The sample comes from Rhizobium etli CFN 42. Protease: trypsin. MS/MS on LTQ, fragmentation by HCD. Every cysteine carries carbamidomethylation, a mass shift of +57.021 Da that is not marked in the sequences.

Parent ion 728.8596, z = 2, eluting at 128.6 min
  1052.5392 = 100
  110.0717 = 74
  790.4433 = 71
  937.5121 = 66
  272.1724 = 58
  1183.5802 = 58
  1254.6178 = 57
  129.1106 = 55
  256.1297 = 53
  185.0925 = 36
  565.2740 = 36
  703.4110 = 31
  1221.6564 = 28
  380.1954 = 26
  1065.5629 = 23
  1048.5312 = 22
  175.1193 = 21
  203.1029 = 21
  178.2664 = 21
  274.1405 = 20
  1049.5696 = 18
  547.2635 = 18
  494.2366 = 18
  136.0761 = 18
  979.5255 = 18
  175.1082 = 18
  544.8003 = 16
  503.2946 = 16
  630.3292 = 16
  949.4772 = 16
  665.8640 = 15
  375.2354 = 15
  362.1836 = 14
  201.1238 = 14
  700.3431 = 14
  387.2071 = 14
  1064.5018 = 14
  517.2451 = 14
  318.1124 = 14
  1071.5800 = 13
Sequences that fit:
- TTAMDFSSIQSLR | 0.99
Explained intensity: 51%; Source protein: ATP-dependent DNA helicase protein (mgpS, Q2K320); Location: 304-316; Organism: Rhizobium etli
Fragment annotation: {"175.1082": "a(2)", "175.1193": "y(1)", "185.0925": "b(2)-H2O", "201.1238": "int(SI)", "203.1029": "b(2)", "256.1297": "b(3)-H2O", "274.1405": "b(3)", "318.1124": "int(AMD)", "375.2354": "y(3)", "503.2946": "y(4)", "703.4110": "y(6)", "790.4433": "y(7)", "937.5121": "y(8)", "1052.5392": "y(9)", "1183.5802": "y(10)", "1254.6178": "y(11)"}